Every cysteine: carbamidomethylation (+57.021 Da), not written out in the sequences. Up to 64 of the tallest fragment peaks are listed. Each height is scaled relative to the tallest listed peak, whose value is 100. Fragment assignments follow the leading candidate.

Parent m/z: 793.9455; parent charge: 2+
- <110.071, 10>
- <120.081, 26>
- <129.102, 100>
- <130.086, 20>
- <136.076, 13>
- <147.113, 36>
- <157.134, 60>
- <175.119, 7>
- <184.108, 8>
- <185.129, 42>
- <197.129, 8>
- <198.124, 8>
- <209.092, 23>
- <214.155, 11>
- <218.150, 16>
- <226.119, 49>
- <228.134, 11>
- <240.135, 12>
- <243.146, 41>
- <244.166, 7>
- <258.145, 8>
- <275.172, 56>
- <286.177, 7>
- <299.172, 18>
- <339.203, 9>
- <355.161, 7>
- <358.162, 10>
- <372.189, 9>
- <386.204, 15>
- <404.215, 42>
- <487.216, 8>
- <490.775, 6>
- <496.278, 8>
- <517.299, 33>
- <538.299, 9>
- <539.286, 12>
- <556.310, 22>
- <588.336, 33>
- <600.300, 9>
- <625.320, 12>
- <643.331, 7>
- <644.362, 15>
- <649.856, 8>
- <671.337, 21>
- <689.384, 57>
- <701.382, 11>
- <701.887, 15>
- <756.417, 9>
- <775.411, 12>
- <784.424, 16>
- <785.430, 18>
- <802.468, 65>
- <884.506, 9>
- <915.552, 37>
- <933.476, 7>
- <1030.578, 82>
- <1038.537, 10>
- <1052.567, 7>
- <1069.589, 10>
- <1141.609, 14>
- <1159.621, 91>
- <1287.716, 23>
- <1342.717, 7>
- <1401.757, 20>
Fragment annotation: none
Match: no reliable match
Measured neutral mass: 1585.876 Da

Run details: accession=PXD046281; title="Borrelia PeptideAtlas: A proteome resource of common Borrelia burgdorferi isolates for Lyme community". Material from Borreliella burgdorferi was analysed. The sample: run type: fraction series; strain: B31-5A4; extract: total proteome, high pH reversed-phase fractionation; fraction: fraction 8.